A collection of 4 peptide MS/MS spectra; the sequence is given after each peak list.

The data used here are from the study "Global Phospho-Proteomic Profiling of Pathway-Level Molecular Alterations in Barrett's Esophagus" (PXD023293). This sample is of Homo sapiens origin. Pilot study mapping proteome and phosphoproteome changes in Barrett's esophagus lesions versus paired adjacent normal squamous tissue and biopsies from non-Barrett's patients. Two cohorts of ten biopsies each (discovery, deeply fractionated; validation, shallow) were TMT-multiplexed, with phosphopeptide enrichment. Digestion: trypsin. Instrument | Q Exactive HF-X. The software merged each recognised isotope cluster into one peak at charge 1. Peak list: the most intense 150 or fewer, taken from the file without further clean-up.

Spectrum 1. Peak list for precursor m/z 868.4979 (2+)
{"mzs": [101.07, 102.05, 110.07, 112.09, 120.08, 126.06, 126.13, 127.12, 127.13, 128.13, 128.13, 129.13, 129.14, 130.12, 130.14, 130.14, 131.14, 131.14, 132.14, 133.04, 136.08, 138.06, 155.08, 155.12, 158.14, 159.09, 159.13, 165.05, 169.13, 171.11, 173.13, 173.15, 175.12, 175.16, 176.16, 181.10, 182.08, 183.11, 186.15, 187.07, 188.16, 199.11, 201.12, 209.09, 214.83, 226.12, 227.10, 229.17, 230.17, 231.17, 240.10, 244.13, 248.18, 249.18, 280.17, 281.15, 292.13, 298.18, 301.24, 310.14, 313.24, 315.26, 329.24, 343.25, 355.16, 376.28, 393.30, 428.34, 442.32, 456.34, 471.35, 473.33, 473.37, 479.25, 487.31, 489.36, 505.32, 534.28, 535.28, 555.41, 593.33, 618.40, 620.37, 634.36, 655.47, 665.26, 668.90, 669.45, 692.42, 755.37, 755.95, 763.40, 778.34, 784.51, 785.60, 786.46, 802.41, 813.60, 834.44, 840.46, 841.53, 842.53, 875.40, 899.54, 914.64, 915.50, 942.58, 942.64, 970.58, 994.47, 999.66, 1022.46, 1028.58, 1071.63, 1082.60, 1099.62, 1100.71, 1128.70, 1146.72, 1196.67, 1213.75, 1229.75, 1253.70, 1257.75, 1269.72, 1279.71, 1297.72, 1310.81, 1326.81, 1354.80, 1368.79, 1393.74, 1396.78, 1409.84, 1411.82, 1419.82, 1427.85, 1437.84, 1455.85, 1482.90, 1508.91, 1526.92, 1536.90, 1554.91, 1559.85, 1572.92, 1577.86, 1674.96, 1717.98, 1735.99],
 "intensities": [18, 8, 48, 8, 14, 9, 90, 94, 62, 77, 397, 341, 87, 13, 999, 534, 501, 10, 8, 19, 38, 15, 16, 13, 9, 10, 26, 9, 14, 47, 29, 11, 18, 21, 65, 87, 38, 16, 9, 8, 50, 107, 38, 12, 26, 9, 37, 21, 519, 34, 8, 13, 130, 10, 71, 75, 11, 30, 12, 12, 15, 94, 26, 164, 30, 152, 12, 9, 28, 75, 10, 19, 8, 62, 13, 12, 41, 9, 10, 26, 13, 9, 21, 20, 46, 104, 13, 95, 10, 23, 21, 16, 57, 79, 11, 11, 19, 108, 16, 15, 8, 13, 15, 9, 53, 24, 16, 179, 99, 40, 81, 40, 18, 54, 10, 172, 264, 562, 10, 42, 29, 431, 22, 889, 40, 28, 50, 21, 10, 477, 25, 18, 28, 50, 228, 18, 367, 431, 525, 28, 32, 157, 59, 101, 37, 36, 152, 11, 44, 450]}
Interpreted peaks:
182.08,y(1)
281.15,y(2)
479.25,y(4)
1393.74,y(10)
343.25,b(1)
456.34,b(2)
813.60,b(3)
942.64,b(4)
999.66,b(5)
1128.70,b(6)
1257.75,b(7)
1354.80,b(8)
1455.85,b(9)
1554.91,b(10)
620.37,b(7)-H2O^2
668.90,b(8)-H2O^2
1437.84,b(9)-H2O
1536.90,b(10)-H2O
315.26,a(1)
428.34,a(2)
785.60,a(3)
914.64,a(4)
1100.71,a(6)
1229.75,a(7)
1326.81,a(8)
1427.85,a(9)
1526.92,a(10)
1735.99,precursor
171.11,internal PT-CO
173.13,internal TV-CO
181.10,internal PT-H2O
183.11,internal TV-H2O
187.07,internal EG
199.11,internal PT
201.12,internal TV
209.09,internal EP-H2O
227.10,internal EP
280.17,internal PTV-H2O
298.18,internal PTV
471.35,internal LK[+229.1629]
487.31,internal K[+229.1629]E
102.05,imm(E)
136.08,imm(Y)
230.17,whole tag
126.13,tag reporter
127.12,tag reporter
127.13,tag reporter
128.13,tag reporter
128.13,tag reporter
129.13,tag reporter
129.14,tag reporter
130.14,tag reporter
130.14,tag reporter
131.14,tag reporter
131.14,tag reporter
132.14,tag reporter isotope
231.17,whole tag isotope
Proposed peptide: [+229.1629]-LLK[+229.1629]EGEEPTVY, probability 99%
Precursor error: +0.2 ppm
Intensity explained: 77%
Residues the ladder does not order: none

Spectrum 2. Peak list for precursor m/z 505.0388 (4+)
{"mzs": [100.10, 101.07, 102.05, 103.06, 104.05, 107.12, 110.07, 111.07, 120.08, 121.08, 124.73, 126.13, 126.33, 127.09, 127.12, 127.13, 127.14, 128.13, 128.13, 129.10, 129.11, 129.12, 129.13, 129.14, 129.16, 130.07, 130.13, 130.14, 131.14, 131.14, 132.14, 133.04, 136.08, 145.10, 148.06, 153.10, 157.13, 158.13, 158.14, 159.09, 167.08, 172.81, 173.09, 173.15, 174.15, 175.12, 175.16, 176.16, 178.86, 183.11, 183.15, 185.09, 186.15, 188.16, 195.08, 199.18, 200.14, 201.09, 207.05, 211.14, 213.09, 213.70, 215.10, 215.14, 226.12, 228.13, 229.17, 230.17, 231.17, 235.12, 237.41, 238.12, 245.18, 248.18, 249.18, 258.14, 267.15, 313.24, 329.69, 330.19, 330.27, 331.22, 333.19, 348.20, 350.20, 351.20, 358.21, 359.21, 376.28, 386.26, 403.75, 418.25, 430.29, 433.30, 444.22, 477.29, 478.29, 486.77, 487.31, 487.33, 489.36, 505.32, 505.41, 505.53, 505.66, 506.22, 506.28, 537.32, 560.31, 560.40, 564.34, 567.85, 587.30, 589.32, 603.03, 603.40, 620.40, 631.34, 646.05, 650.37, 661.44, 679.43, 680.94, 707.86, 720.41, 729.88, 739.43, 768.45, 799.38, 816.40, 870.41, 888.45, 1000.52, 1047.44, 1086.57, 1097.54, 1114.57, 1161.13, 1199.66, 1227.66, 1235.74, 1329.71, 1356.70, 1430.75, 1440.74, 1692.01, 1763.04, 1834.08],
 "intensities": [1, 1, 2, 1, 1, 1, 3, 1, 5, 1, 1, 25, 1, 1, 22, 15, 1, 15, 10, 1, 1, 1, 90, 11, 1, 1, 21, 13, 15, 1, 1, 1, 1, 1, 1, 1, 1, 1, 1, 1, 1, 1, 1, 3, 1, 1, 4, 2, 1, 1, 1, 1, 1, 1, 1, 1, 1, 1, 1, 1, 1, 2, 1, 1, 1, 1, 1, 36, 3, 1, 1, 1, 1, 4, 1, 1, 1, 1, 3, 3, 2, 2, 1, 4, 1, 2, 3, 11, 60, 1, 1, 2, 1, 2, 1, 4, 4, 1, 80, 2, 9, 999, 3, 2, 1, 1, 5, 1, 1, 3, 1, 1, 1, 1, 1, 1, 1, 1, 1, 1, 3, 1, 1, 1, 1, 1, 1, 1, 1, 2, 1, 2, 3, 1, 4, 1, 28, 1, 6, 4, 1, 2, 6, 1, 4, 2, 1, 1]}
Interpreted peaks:
376.28,y(1)
489.36,y(2)
245.18,y(2)^2
560.40,y(3)
661.44,y(4)
816.40,b(5)
444.22,b(6)^2
1000.52,b(7)
1114.57,b(8)
1227.66,b(9)
1356.70,b(10)
650.37,y(10)-NH3^2
799.38,b(5)-NH3
870.41,b(6)-NH3
1097.54,b(8)-NH3
1086.57,a(8)
1199.66,a(9)
102.05,imm(E)
230.17,whole tag
126.13,tag reporter
127.12,tag reporter
127.13,tag reporter
128.13,tag reporter
128.13,tag reporter
129.13,tag reporter
129.14,tag reporter
130.13,tag reporter
130.14,tag reporter
131.14,tag reporter
131.14,tag reporter
103.06,imm(E) isotope
132.14,tag reporter isotope
231.17,whole tag isotope
Proposed peptide: [+229.1629]-DAERDALNIETAIK[+229.1629], probability 99%
Precursor error: +0.2 ppm
Intensity explained: 25%
Residues the ladder does not order: D1-D5

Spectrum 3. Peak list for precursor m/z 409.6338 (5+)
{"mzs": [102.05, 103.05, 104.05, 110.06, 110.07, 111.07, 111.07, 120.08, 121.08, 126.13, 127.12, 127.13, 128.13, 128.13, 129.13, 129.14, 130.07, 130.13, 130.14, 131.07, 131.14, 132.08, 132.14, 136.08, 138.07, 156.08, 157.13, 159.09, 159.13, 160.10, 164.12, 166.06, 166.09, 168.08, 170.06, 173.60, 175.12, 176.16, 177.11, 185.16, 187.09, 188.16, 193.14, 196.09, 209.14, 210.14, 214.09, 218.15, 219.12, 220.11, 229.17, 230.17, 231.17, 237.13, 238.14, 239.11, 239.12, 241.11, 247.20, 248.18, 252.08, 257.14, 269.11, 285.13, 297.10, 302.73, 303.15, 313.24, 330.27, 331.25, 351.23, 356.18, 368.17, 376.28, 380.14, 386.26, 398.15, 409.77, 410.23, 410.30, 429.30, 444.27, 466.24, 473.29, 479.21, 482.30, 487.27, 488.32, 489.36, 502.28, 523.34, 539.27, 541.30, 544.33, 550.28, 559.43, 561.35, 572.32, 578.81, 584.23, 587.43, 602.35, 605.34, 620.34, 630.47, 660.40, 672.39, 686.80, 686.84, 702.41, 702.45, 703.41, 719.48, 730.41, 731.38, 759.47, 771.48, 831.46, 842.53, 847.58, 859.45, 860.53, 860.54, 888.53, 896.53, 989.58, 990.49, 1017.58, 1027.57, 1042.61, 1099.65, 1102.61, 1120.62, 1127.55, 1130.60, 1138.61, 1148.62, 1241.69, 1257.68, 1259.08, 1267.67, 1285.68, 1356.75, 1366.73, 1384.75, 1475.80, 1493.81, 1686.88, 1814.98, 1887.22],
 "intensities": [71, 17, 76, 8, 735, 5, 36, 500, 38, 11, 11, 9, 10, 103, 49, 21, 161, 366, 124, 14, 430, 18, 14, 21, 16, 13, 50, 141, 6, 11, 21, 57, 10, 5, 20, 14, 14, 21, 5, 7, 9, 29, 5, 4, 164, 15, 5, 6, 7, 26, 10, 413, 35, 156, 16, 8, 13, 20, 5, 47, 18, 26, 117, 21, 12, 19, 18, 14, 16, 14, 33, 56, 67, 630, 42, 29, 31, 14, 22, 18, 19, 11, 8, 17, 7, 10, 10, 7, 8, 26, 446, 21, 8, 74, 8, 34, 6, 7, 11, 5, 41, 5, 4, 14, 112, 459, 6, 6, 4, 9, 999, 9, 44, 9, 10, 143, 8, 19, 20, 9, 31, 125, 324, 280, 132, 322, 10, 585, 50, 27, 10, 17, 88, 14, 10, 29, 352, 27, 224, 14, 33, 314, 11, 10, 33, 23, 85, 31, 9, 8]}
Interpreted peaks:
376.28,y(1)
523.34,y(2)
660.40,y(3)
759.47,y(4)
896.53,y(5)
1027.57,y(6)
578.81,y(7)^2
587.43,b(1)
702.45,b(2)
888.53,b(3)
1017.58,b(4)
1148.62,b(5)
1285.68,b(6)
1384.75,b(7)
1138.61,y(7)-H2O
1130.60,b(5)-H2O
1267.67,b(6)-H2O
1366.73,b(7)-H2O
559.43,a(1)
860.54,a(3)
989.58,a(4)
1120.62,a(5)
1257.68,a(6)
1356.75,a(7)
209.14,internal HV-CO
237.13,internal HV
241.11,internal MH-CO
257.14,internal HF-CO
269.11,internal MH
285.13,internal HF
368.17,internal MHV
380.14,internal EMH-H2O
398.15,internal EMH
584.23,internal WEMH
102.05,imm(E)
104.05,imm(M)
110.07,imm(H)
120.08,imm(F)
159.09,imm(W)
230.17,whole tag
126.13,tag reporter
127.12,tag reporter
127.13,tag reporter
128.13,tag reporter
128.13,tag reporter
129.13,tag reporter
129.14,tag reporter
130.13,tag reporter
130.14,tag reporter
131.14,tag reporter
111.07,imm(H) isotope
121.08,imm(F) isotope
132.14,tag reporter isotope
160.10,imm(W) isotope
210.14,internal HV-CO isotope
231.17,whole tag isotope
238.14,internal HV isotope
Proposed peptide: [+229.1629]-K[+229.1629]DWEMHVHFK[+229.1629], probability 99%
Precursor error: -0.3 ppm
Intensity explained: 83%
Residues the ladder does not order: none

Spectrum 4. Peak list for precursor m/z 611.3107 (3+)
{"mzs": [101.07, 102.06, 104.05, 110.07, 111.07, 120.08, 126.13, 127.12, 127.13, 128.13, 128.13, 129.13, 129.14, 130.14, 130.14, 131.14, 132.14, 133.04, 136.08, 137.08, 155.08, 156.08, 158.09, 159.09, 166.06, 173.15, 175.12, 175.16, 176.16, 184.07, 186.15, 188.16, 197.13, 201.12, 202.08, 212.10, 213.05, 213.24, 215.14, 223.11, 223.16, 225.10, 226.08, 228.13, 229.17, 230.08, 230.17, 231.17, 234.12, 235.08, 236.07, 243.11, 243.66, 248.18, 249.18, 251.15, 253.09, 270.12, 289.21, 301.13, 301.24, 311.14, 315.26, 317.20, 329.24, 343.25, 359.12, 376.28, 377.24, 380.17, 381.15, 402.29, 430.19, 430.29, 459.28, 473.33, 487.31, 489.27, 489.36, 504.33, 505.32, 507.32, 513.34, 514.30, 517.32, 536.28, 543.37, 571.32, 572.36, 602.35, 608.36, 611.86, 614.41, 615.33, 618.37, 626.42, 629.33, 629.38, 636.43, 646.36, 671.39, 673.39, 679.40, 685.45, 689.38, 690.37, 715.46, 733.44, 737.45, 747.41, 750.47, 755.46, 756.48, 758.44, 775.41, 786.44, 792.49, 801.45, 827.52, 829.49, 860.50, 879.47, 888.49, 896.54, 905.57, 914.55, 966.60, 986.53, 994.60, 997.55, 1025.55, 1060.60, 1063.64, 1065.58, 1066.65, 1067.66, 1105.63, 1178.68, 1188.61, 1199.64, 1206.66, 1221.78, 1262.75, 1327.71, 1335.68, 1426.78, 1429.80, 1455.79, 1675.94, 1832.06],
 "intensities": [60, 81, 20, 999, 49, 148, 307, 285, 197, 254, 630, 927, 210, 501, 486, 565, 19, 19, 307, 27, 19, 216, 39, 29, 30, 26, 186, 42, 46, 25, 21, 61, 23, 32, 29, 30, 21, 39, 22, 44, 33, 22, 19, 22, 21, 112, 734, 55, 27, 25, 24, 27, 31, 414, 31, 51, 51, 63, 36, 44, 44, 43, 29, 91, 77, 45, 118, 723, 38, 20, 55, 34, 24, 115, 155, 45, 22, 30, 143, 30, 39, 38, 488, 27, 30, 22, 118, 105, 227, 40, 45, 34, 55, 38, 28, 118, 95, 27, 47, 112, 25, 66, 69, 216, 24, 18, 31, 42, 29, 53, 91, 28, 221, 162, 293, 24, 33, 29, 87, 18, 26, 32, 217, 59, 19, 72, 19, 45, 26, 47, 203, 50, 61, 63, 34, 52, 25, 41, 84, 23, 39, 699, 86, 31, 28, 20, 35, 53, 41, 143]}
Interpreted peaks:
156.08,y(1)
270.12,y(2)
329.24,b(1)
430.29,b(2)
517.32,b(3)
646.36,b(4)
775.41,b(5)
888.49,b(6)
1025.55,b(7)
1188.61,b(8)
1335.68,b(9)
253.09,y(2)-NH3
380.17,y(3)-H2O
381.15,y(3)-NH3
301.24,a(1)
402.29,a(2)
618.37,a(4)
747.41,a(5)
860.50,a(6)
997.55,a(7)
101.07,imm(Q)
102.06,imm(E)
110.07,imm(H)
120.08,imm(F)
136.08,imm(Y)
230.17,whole tag
126.13,tag reporter
127.12,tag reporter
127.13,tag reporter
128.13,tag reporter
128.13,tag reporter
129.13,tag reporter
129.14,tag reporter
130.14,tag reporter
130.14,tag reporter
131.14,tag reporter
111.07,imm(H) isotope
132.14,tag reporter isotope
137.08,imm(Y) isotope
231.17,whole tag isotope
Proposed peptide: [+229.1629]-VTSEELHYFVQNH, probability 99%
Precursor error: -0.0 ppm
Intensity explained: 52%
Residues the ladder does not order: V10-Q11